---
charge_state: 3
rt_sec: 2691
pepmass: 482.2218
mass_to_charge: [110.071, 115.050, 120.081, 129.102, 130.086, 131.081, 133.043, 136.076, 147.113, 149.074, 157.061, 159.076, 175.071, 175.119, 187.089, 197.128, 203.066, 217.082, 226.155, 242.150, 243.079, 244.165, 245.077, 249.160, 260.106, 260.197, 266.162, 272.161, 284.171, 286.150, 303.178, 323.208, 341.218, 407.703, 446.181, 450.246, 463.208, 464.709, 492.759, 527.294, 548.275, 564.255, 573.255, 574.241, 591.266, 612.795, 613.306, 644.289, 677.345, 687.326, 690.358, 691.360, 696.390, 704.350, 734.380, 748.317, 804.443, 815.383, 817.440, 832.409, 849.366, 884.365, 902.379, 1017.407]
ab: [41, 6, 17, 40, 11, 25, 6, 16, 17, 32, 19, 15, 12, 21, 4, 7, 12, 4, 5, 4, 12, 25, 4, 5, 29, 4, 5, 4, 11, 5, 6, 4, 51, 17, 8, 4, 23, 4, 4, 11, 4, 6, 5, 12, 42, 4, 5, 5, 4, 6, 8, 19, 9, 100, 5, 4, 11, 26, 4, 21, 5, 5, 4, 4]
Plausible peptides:
1) SDEEC[+57.0215]KFAHPPK (confidence 99%)
Modifications: carbamidomethylation on C5
Calculated mass: 1443.6453 Da
Precursor mass error: -1.2 ppm
Explained intensity: 29%
Protein match: Muscleblind-like protein 2 (Mbnl2, Q8C181)
Position in protein: 30-41
Measured neutral mass: 1443.644 Da
Assignments:
110.071,Imm-H
120.081,Imm-F
129.102,y1-H2O
130.086,y1-NH3
133.043,Imm-C(cam)
147.113,y1
175.071,a2
203.066,b2
226.155,y2-H2O
244.165,y2
323.208,y3-H2O
341.218,y3
492.759,y8++
548.275,y9-H2O++
612.795,y10-H2O++

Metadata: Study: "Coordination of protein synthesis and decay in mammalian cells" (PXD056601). The specimen is from Mus musculus. Cleaved with trypsin. Mass spectrometer Orbitrap Exploris 480, fragmentation HCD.